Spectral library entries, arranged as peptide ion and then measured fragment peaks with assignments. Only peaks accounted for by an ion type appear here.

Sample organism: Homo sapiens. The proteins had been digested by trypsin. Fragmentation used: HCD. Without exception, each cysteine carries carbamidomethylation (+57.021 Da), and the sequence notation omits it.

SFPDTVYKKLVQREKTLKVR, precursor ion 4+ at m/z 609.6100
120.081 ... 0.12 (imm F)
136.075 ... 0.03 (imm Y)
158.092 ... 0.03 (y1-NH3)
173.128 ... 0.02 (internal TV-CO)
175.119 ... 0.04 (y1)
185.092 ... 0.03 (internal PD-CO)
201.122 ... 0.02 (internal TV)
207.112 ... 0.64 (a2)
213.086 ... 0.06 (internal PD)
235.107 ... 0.09 (b2)
292.165 ... 0.02 (internal YK)
296.123 ... 0.02 (internal PDT-H2O)
314.135 ... 0.05 (internal PDT)
413.201 ... 0.02 (internal PDTV)
499.991 ... 0.02 (y12(3+))
551.083 ... 0.39 (y18(4+))
551.333 ... 0.39 (y18(4+) M+1)
576.266 ... 0.01 (internal PDTVY)
579.353 ... 0.02 (y9(2+))
597.044 ... 0.03 (y14(3+))
628.894 ... 0.03 (y10(2+))
630.068 ... 0.02 (y15(3+))
663.747 ... 0.19 (y16(3+))
685.435 ... 0.10 (y11(2+))
702.089 ... 0.17 (y17(3+))
734.440 ... 1.00 (y18(3+))
749.482 ... 0.12 (y12(2+))
813.532 ... 0.08 (y13(2+))
895.058 ... 0.14 (y14(2+))
944.599 ... 0.04 (y15(2+))
995.118 ... 0.04 (y16(2+))
1052.638 ... 0.04 (y17(2+))
Conf.: secure, 99%

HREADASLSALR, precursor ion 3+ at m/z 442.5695
110.072 ... 0.05 (imm H)
131.081 ... 0.02 (internal AS-CO)
158.092 ... 0.03 (y1-NH3)
159.076 ... 0.03 (internal AS)
173.129 ... 0.14 (internal SL-CO)
175.119 ... 0.17 (y1)
201.124 ... 0.06 (internal SL)
212.109 ... 0.03 (b3(2+))
247.627 ... 0.04 (b4(2+))
271.177 ... 0.06 (y2-NH3)
277.141 ... 0.03 (b2-NH3)
280.182 ... 0.01 (y5(2+))
288.203 ... 0.07 (y2)
294.167 ... 0.03 (b2)
296.135 ... 0.02 (b5-H2O(2+))
305.140 ... 0.56 (b5(2+))
331.654 ... 0.01 (b6-H2O(2+))
340.660 ... 0.22 (b6(2+))
359.240 ... 0.16 (y3)
375.170 ... 0.20 (b7-H2O(2+))
384.176 ... 0.25 (b7(2+))
429.246 ... 0.04 (y4-NH3)
431.712 ... 0.04 (b8-H2O(2+))
436.565 ... 0.06 (p-H2O(3+))
440.718 ... 0.03 (b8(2+))
446.272 ... 1.00 (y4)
472.213 ... 0.01 (internal READ)
494.248 ... 0.03 (b4)
541.348 ... 0.03 (y5-H2O)
559.357 ... 0.29 (y5)
592.248 ... 0.02 (b5-NH3)
609.273 ... 0.29 (b5)
628.380 ... 0.03 (y6-H2O)
646.387 ... 0.20 (y6)
680.310 ... 0.18 (b6)
717.425 ... 0.07 (y7)
739.346 ... 0.05 (a7)
749.332 ... 0.28 (b7-H2O)
767.343 ... 0.22 (b7)
Conf.: secure, 99%

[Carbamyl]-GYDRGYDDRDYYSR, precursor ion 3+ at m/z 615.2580
136.075 ... 0.30 (imm Y)
158.092 ... 0.08 (y1-NH3)
175.119 ... 0.16 (y1)
245.124 ... 0.05 (y2-NH3)
425.213 ... 0.09 (y3)
430.205 ... 0.33 (y6(2+))
487.718 ... 1.00 (y7(2+))
492.220 ... 0.06 (internal YDRG)
588.275 ... 0.17 (y4)
598.259 ... 0.04 (internal RDYY)
609.583 ... 0.28 (p-NH3(3+))
628.749 ... 0.06 (b10(2+))
655.275 ... 0.17 (y10(2+))
703.304 ... 0.13 (y5)
724.813 ... 0.09 (y11-NH3(2+))
782.325 ... 0.11 (y12-NH3(2+))
791.817 ... 0.04 (b12(2+))
835.328 ... 0.04 (b13(2+))
835.827 ... 0.04 (b13(2+) M+1)
853.307 ... 0.13 (b7-NH3)
863.854 ... 0.04 (y13-NH3(2+))
870.336 ... 0.36 (b7)
985.358 ... 0.04 (b8)
Conf.: secure, 99%

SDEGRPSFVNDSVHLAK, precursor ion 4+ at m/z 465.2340
102.056 ... 0.19 (imm E)
110.072 ... 0.63 (imm H)
120.081 ... 1.00 (imm F)
129.103 ... 0.22 (y1-H2O)
130.087 ... 0.20 (y1-NH3)
147.113 ... 0.25 (y1)
175.072 ... 0.84 (a2)
203.067 ... 0.93 (b2)
218.151 ... 0.20 (y2)
251.151 ... 0.15 (internal HL)
327.702 ... 0.13 (y6(2+))
331.236 ... 0.19 (y3)
442.235 ... 0.27 (y8(2+))
468.293 ... 0.44 (y4)
509.608 ... 0.23 (y14(3+))
552.623 ... 0.30 (y15(3+))
567.360 ... 0.25 (y5)
590.966 ... 0.16 (y16(3+))
654.396 ... 0.45 (y6)
763.908 ... 0.15 (y14(2+))
769.422 ... 0.63 (y7)
866.439 ... 0.20 (y8-NH3)
883.464 ... 0.99 (y8)
Conf.: secure, 99%

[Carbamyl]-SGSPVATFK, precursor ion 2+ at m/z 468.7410
120.080 ... 0.14 (imm F)
129.102 ... 0.29 (y1-H2O)
130.086 ... 0.19 (y1-NH3)
131.044 ... 0.20 (b1)
145.060 ... 0.22 (internal GS)
147.112 ... 0.26 (y1)
169.133 ... 0.24 (internal PV-CO)
170.055 ... 0.38 (b2-H2O)
188.066 ... 0.11 (b2)
197.128 ... 0.16 (internal PV)
247.102 ... 0.22 (a3)
268.164 ... 0.12 (internal PVA)
294.179 ... 0.19 (y2)
331.695 ... 0.55 (y6(2+))
366.207 ... 0.22 (y7-H2O(2+))
375.209 ... 0.08 (y7(2+))
394.715 ... 0.08 (y8-H2O(2+))
395.226 ... 0.27 (y3)
448.254 ... 0.11 (y4-H2O)
466.264 ... 0.47 (y4)
516.275 ... 0.04 (internal PVATF)
565.330 ... 0.24 (y5)
644.370 ... 0.13 (y6-H2O)
662.383 ... 1.00 (y6)
749.417 ... 0.10 (y7)
788.428 ... 0.07 (y8-H2O)
806.433 ... 0.26 (y8)
Conf.: secure, 99%